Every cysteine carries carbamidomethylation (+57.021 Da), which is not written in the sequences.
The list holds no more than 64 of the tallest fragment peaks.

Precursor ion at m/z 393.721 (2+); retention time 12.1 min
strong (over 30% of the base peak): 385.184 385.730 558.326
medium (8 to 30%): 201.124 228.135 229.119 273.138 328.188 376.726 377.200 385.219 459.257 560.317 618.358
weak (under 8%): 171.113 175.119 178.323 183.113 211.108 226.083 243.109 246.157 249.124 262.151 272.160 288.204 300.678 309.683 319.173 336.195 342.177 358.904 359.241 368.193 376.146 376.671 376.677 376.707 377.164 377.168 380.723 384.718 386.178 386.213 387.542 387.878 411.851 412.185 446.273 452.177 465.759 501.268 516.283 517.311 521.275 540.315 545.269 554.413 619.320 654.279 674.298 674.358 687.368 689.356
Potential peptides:
* VEVPQSK, likely, 65%
* other, unlikely, 35%
Fragment assignments:
y5	558.326
b2	229.119
y4	459.257
b3	328.188
a2	201.124
y6	687.368
prec-H2O²⁺	384.718
b2-H2O	211.108
y5-H2O	540.315

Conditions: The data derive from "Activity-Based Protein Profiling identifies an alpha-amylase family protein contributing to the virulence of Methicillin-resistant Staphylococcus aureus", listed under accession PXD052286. The sample originates from Staphylococcus aureus. Experimental condition: strain: USA300 JE2; material: cells; medium: tryptic soy agar with 100 mM MgCl2; time: 24 h growth; extract: streptavidin enrichment of probe-labelled proteins. Cleaved with trypsin. The spectra come from LTQ Orbitrap, and fragmentation was by CID.